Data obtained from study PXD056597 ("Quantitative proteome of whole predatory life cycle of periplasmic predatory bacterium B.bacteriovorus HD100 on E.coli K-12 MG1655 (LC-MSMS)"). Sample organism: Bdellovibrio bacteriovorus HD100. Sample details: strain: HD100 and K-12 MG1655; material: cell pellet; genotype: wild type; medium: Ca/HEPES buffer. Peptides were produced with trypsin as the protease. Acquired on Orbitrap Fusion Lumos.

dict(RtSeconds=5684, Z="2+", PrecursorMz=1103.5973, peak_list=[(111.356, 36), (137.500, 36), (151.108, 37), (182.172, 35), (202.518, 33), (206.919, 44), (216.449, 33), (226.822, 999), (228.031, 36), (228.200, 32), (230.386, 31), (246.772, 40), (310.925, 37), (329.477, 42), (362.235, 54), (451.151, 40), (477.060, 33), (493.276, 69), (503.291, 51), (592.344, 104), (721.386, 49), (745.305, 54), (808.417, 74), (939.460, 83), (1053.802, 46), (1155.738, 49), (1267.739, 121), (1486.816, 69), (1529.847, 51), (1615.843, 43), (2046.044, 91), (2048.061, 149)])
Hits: {"[+304.2071]-GMVESMPLLALQELTGGR": "90%"}
Mods: a TMTpro tag on the N-terminus | Calculated monoisotopic mass: 2205.1822 Da | Mass error: -1.0 ppm | Explained intensity: 22% | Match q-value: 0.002 | Protein's organism: Bdellovibrio bacteriovorus | Neutral mass: 2205.180 Da
Fragment annotation: y5 (503.291); y12 (1267.739); b1 (362.235); b2 (493.276); b3 (592.344); b4 (721.386); b5 (808.417); b6 (939.460)